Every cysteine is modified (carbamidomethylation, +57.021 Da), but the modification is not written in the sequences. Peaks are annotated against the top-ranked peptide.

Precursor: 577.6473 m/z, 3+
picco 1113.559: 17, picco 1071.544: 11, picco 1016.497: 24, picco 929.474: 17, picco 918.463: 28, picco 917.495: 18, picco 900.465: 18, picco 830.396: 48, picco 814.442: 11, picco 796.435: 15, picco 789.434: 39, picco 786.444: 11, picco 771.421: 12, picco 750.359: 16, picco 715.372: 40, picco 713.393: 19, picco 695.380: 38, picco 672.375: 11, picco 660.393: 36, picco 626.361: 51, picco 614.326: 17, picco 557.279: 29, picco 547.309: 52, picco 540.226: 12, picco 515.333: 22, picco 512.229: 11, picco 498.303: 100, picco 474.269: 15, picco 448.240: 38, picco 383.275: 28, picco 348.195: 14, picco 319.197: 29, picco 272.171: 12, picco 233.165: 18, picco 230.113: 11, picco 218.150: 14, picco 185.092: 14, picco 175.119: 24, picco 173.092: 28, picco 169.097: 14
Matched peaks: {"internal TA": 173.092, "y2": 218.150, "internal TQ": 230.113, "y3": 319.197, "b6-H2O²⁺": 348.195, "b3": 383.275, "y4": 448.240, "b4": 498.303, "y5": 547.309, "b5": 626.361, "y6": 660.393, "b6-H2O": 695.380, "b6": 713.393, "y7-H2O": 771.421, "a7": 786.444, "y7": 789.434, "b7-H2O": 796.435, "b7": 814.442, "y8-NH3": 900.465, "y8": 917.495, "b9": 1071.544}
Peptide call: RLIDQSTQEIVETAK (very strong)
Mods: none; Elemental formula: C73H127N21O27; Monoisotopic mass: 1729.9210 Da; Mass error: -0.6 ppm; Share of listed intensity explained: 60%; Bond coverage: 11 of 14; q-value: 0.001; Source protein: Small ribosomal subunit protein uS10 (rpsJ, Q9HWD4); Protein positions: 16-30; Species: Pseudomonas aeruginosa; Specificity: one end was not made by the enzyme; Order not fixed by the main ion series: R1-I3, A14-K15

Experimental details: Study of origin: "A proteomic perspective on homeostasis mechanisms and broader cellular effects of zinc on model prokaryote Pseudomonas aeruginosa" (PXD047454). The sample is from Pseudomonas aeruginosa PAO1. Proteomic study of how zinc availability affects Pseudomonas aeruginosa, comparing cultures grown in M9 minimal medium with or without 14.2 µM added Zn2+. Strain MPAO1 and a cntM knockout unable to make the zinc-complexing metabolite pseudopaline were used, with biological triplicates analysed by both DDA and DIA. Sample conditions: material: cells; medium: M9 minimal medium; time: 16 h (mid-log phase). enzyme=trypsin. Recorded on Q Exactive.